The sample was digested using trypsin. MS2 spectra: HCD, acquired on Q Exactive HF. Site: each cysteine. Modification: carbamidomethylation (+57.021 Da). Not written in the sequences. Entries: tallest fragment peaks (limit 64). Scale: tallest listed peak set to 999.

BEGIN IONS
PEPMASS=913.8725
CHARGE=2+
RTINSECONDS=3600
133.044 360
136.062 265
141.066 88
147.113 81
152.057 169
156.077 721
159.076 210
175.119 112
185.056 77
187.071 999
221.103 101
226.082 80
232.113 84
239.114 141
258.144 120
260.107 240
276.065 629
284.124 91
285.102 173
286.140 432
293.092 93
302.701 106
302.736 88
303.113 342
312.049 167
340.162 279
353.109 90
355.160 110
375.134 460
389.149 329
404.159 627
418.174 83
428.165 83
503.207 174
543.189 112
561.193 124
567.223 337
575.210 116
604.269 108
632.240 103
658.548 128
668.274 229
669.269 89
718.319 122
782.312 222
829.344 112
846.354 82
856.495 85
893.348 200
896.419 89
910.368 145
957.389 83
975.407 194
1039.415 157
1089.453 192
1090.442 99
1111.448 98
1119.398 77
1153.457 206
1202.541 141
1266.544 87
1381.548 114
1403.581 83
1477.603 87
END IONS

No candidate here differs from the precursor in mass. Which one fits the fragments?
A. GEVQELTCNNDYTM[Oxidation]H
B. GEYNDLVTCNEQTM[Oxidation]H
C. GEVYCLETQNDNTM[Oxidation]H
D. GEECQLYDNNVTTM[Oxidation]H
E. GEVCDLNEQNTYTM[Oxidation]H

E, GEVCDLNEQNTYTM[Oxidation]H.

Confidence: very high, 99%
Peaks accounted for: {"y1": 156.077, "y2": 303.113, "y3": 404.159, "y4": 567.223, "y5": 668.274, "y6": 782.312, "y7": 910.368, "y8": 1039.415, "y9": 1153.457, "y10": 1266.544, "b2": 187.071, "b3": 286.140, "b5": 561.193, "y2-CH4SO": 239.114, "y2-H2O": 285.102, "y3-CH4SO": 340.162, "y5-CH4SO": 604.269, "y6-CH4SO": 718.319, "y7-NH3": 893.348, "y9-CH4SO": 1089.453, "y10-CH4SO": 1202.541, "y12-CH4SO": 1477.603, "b4-H2O": 428.165, "b5-H2O": 543.189, "a2": 159.076, "a3": 258.144, "int VC-CO": 232.113, "int VC": 260.107, "int CD": 276.065, "int VCD": 375.134, "int EVC": 389.149, "immonium C(cam)": 133.044}